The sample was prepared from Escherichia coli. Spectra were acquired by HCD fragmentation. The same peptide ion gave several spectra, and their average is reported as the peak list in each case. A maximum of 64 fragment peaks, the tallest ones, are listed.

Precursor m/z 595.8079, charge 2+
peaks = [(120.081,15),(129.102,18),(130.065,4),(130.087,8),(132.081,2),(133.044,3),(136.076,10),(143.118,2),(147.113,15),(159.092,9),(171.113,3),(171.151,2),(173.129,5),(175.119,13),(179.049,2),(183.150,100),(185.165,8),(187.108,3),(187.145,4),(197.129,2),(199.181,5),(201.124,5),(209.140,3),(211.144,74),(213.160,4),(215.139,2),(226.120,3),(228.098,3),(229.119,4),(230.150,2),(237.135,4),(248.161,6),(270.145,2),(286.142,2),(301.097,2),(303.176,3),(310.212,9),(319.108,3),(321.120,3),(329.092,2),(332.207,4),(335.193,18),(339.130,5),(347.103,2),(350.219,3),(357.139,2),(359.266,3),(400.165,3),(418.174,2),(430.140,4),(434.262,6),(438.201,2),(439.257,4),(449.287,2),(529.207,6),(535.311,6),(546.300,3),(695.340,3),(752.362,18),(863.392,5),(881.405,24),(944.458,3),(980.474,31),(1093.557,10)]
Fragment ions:
mz,ion
183.150,a_2
211.144,b_2
980.474,y_9
881.405,y_8
129.102,y_1-H2O
752.362,y_7
335.193,y_3
147.113,y_1
1093.557,y_10
310.212,b_3
130.087,y_1-NH3
185.165,internal LV-CO
434.262,y_4
535.311,y_5
248.161,y_2
201.124,internal TV
863.392,y_8-H2O
173.129,internal TV-CO
229.119,internal VE
213.160,internal LV
439.257,b_4
695.340,y_6
319.108,internal GC[Carbamidomethyl]T
133.044,imm C(cam)
187.108,internal VS
286.142,internal VEG
347.103,internal EGC[Carbamidomethyl]
329.092,internal EGC[Carbamidomethyl]-H2O
301.097,internal GC[Carbamidomethyl]T-H2O
418.174,internal GC[Carbamidomethyl]TV
230.150,y_2-H2O
Proposed peptide: PLVEGC[Carbamidomethyl]TVSTK
Confidence in the match: confident
Mods: carbamidomethylation on C6 | Formula: C50H87N13O18S | Calculated mass: 1189.6013 Da | Matched intensity: 74% | Protein: ATP-dependent protease ATPase subunit HslU (hslU, P0A6H5) | Position in protein: 283-293 | Protein's organism: Escherichia coli | Residues the ladder does not order: none